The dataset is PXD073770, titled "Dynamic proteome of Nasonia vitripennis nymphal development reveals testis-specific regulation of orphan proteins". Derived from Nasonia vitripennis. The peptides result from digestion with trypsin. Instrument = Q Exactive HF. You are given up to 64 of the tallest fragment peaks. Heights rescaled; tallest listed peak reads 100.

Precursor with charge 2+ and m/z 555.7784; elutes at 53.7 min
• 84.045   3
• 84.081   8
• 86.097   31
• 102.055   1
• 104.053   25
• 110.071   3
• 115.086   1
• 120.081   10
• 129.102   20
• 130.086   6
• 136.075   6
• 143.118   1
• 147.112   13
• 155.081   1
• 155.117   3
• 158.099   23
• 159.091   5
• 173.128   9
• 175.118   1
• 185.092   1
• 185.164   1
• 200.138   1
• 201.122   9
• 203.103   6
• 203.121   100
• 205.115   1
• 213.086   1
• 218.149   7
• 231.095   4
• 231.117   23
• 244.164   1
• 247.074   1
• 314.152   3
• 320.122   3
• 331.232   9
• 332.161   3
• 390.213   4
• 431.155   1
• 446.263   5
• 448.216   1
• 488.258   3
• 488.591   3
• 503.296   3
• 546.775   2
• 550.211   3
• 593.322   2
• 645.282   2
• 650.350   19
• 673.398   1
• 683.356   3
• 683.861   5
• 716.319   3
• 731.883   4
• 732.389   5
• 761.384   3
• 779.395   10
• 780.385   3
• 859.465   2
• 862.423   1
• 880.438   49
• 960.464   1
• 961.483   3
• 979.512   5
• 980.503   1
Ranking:
* MVTEGFDLAK (prob. 99%)
Theoretical neutral mass: 1109.5427 Da
Mass error: -0.4 ppm
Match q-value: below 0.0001
Neutral mass: 1109.542 Da
Order taken from the database: none
Peak labels: a(2) 203.121; y(8) 880.438; L/I immonium 86.097; M immonium 104.053; b(2) 231.117; y(1)-H2O 129.102; y(6) 650.350; y(1) 147.112; F immonium 120.081; y(7) 779.395; y(2)-NH3 201.122; y(3) 331.232; K-NH3 immonium 84.081; y(2) 218.149; internal TE-CO 203.103; y(1)-NH3 130.086; y(9) 979.512; y(4) 446.263; internal TE 231.095; b(3) 332.161; internal GFD 320.122; y(7)-H2O 761.384; y(9)-H2O 961.483; b(3)-H2O 314.152; E-H2O immonium 84.045; prec-H2O++ 546.775; y(5) 593.322; y(8)-H2O 862.423; y(2)-H2O 200.138; internal TE-H2O 213.086; E immonium 102.055
Further peaks fit a co-eluting peptide: LSPGGTYKADAVIGWK (3+, m/z 554.97): y(3) 390.213; y(4) 503.296; y(6) 673.398; y(8) 859.465